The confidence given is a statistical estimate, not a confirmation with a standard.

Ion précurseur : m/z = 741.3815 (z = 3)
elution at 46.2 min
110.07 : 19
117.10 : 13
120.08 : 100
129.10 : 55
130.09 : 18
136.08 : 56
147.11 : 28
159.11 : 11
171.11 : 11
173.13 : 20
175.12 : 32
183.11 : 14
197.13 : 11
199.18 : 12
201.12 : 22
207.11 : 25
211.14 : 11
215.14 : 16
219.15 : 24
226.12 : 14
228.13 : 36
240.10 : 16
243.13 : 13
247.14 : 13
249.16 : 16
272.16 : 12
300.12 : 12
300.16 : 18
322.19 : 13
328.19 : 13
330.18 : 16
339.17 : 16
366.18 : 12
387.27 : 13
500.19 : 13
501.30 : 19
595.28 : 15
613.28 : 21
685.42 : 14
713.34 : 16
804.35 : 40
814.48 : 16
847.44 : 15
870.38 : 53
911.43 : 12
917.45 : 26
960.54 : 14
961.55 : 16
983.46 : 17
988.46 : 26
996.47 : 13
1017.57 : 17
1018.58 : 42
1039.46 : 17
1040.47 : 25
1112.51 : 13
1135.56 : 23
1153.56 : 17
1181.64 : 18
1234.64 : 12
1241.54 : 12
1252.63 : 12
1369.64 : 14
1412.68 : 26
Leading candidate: VQQVELIC(+57.02)EYNDLKTELK, 0.90
Formula: C97H160N24O33S | Backbone bonds with an ion: 6 of 17 | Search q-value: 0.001 | Taxon: Homo sapiens | Residues the ladder does not order: V1-Q2, Q3-I7, E9-Y10, N11-T15, E16-L17
What each peak is:
136.08,Imm-Y
129.10,y1-H2O
228.13,b2
147.11,y1
1412.68,y11
917.45,b15^2
130.09,y1-NH3
339.17,b3-NH3
961.55,y8 isotope
960.54,y8
1234.64,y10-H2O
1252.63,y10

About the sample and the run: The sample was sourced from Homo sapiens. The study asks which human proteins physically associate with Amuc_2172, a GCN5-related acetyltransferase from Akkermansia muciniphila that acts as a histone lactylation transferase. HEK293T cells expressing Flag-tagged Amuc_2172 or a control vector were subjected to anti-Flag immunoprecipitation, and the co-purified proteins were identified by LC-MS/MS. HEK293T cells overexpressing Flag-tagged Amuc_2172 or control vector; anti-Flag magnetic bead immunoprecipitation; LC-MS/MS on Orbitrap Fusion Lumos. Conditions of this sample: strain: HEK293T; material: cells; genotype: control vector; treatment: control (empty vector); extract: anti-Flag immunoprecipitation. Protein cleavage by trypsin. These are HCD spectra acquired on Orbitrap Fusion Lumos.